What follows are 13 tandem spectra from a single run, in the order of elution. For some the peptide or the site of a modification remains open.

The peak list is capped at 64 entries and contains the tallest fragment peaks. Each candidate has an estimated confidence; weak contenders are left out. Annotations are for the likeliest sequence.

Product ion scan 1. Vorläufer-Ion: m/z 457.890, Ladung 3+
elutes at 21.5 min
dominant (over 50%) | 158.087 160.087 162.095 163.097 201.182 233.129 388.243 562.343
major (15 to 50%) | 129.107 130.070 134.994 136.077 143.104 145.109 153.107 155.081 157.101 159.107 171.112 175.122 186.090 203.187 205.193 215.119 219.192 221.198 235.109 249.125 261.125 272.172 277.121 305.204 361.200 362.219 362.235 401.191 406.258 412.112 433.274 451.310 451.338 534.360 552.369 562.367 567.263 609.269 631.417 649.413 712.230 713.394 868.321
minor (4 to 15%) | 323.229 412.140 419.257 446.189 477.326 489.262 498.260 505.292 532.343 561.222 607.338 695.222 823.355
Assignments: none made
Plausible peptides: no confident match

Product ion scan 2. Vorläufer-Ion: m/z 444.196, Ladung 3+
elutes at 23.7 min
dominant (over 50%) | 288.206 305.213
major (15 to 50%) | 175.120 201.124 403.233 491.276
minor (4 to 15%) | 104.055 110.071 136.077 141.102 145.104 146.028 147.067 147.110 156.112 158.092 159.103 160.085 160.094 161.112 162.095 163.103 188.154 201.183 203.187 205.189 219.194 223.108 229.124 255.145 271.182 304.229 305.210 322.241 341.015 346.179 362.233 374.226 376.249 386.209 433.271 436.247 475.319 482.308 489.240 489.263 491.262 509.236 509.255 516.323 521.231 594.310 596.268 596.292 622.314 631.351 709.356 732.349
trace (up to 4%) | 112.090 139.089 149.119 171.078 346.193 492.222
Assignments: none made
Plausible peptides: no confident match

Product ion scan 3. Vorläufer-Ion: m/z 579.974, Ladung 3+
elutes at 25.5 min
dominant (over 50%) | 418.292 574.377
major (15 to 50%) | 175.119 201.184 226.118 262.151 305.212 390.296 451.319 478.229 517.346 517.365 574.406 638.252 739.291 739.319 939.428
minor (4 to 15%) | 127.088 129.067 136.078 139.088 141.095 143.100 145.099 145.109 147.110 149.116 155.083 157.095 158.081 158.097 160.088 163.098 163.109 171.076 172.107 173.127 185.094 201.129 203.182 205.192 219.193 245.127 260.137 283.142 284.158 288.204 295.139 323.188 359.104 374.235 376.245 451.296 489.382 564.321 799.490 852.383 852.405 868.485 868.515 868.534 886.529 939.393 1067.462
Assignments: none made
Plausible peptides: not identified

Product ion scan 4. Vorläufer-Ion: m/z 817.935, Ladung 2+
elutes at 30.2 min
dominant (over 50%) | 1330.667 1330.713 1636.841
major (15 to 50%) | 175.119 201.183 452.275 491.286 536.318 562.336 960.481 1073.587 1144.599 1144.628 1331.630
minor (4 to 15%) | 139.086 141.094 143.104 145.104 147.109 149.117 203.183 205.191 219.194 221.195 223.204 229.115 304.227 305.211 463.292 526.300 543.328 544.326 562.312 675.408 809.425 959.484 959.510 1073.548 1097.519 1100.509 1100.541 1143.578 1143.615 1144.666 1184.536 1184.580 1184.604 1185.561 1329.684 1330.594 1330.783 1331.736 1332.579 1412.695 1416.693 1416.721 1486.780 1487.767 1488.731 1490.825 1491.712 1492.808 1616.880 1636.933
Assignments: none made
Plausible peptides: unidentified

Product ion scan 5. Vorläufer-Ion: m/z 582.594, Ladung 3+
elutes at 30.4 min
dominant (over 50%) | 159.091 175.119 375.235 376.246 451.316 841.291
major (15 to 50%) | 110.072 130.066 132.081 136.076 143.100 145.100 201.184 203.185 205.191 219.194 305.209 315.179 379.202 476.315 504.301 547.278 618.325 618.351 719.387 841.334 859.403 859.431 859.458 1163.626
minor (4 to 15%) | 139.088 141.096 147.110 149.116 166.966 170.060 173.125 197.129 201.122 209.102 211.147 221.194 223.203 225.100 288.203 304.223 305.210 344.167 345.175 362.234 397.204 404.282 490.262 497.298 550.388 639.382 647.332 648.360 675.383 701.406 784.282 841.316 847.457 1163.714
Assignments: none made
Plausible peptides: unidentified

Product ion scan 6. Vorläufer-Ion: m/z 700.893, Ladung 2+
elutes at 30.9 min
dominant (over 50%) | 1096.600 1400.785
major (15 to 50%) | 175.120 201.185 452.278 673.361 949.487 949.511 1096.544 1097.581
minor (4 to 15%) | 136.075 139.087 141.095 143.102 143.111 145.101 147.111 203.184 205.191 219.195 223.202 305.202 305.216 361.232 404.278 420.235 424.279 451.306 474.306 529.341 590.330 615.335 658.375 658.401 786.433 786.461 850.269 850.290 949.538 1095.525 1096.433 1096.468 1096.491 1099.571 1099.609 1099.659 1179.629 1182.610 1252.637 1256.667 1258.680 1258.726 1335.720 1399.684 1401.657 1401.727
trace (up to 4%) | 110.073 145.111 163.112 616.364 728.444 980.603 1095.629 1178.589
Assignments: none made
Plausible peptides: no peptide assigned

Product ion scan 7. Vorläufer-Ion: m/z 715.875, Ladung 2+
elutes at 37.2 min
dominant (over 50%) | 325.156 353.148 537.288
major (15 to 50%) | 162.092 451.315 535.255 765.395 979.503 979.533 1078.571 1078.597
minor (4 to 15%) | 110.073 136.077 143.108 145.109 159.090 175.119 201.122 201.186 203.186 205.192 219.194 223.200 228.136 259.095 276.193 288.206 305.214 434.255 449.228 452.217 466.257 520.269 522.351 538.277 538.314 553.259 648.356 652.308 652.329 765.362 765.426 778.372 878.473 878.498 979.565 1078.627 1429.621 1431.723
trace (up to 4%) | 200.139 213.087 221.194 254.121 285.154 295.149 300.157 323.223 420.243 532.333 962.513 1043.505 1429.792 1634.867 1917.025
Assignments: none made
Plausible peptides: no peptide assigned

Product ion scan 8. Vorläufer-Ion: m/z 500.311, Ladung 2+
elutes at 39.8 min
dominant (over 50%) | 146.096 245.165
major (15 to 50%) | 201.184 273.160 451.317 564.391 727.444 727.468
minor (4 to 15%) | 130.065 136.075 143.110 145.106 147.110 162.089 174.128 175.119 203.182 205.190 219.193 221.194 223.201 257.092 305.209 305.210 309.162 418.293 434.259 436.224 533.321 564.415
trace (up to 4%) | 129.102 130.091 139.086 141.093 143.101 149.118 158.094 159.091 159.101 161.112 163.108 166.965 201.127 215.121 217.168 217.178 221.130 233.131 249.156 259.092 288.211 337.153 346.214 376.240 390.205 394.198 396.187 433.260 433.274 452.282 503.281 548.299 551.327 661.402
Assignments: none made
Plausible peptides: none found

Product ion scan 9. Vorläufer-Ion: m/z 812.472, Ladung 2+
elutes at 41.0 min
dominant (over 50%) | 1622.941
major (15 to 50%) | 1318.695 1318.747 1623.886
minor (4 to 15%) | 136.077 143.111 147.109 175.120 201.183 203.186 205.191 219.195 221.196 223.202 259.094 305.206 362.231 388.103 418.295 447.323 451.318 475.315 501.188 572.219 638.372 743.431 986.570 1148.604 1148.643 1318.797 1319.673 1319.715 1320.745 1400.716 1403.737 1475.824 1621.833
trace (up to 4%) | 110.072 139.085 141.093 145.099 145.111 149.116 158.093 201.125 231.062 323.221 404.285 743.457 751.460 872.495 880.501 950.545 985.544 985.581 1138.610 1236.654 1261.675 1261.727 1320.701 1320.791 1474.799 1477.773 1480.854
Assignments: none made
Plausible peptides: not identified

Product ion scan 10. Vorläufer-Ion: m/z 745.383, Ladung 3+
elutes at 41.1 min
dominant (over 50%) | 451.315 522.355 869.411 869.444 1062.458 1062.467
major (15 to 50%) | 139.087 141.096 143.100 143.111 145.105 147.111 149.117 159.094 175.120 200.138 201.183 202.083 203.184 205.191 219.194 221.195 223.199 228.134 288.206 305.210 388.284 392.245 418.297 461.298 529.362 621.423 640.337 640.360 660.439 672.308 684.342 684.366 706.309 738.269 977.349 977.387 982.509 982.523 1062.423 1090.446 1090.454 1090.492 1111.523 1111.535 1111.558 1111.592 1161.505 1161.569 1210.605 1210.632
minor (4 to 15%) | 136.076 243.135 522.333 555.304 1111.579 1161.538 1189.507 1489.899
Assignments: none made
Plausible peptides: no confident match

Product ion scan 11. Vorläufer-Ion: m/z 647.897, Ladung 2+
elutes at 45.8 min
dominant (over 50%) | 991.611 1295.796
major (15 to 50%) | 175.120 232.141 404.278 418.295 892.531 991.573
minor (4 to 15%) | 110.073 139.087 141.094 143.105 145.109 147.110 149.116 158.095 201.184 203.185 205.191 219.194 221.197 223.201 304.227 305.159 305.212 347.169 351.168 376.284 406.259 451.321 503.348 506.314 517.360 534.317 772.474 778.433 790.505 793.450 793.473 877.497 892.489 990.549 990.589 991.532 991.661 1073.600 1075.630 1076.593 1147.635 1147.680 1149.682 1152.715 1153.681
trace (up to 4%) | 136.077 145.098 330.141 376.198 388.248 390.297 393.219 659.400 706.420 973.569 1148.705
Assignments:
158.095,y1-NH3
175.120,y1
305.159,y2-NH3
305.212,whole tag
376.198,y3-NH3
390.297,a1
393.219,y3
418.295,b1
517.360,b2
778.433,y6
877.497,y7
Plausible peptides: {"(+304.21)-IVTQRAFR": 0.35}

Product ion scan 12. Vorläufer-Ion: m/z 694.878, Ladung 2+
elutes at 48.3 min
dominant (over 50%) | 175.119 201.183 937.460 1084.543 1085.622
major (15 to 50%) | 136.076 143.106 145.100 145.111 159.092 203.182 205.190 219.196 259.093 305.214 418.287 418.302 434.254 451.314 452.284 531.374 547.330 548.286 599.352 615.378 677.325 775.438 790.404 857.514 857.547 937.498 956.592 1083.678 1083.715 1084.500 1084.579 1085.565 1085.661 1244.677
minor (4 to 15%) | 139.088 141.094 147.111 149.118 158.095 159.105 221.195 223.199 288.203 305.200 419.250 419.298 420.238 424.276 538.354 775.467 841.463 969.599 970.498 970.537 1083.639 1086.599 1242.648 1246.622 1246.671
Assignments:
158.095,y1-NH3
175.119,y1
305.214,whole tag
452.284,b1
599.352,b2
677.325,y5
790.404,y6
841.463,b4
937.460,y7
Plausible peptides: {"(+304.21)-FFLEGRC(+57.02)R": 0.35}

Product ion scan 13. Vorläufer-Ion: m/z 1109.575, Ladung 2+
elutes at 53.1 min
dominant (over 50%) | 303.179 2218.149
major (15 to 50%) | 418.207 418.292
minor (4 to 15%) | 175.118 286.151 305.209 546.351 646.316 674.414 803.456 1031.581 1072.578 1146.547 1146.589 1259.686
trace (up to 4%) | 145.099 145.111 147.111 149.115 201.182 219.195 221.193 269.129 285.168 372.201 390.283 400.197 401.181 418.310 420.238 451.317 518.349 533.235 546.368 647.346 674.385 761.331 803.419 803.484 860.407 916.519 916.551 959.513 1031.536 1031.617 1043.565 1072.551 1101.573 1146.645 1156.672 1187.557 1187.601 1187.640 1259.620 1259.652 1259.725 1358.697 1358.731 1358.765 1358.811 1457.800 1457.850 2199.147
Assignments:
175.118,y1
285.168,y2-H2O
286.151,y2-NH3
303.179,y2
400.197,y3-NH3
418.292,b1
546.351,b2
674.414,b3
803.456,b4
916.551,b5
1031.581,b6
1146.589,b7
1259.686,b8
1358.731,b9
1457.800,b10
Plausible peptides: {"(+304.21)-LQQELDDLVVDLDNQR at M+1": 0.90}
Explained intensity: 43% | Order taken from the database: D11-N14

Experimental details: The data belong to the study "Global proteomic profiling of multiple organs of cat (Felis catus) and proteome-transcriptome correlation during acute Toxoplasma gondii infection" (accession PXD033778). The biological material was derived from Felis catus. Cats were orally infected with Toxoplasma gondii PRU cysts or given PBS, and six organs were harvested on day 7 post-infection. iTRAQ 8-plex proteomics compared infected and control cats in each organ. Experimental condition: time: 7 days post-infection. Proteins were proteolysed with trypsin. What were the spectra measured on? TripleTOF 5600.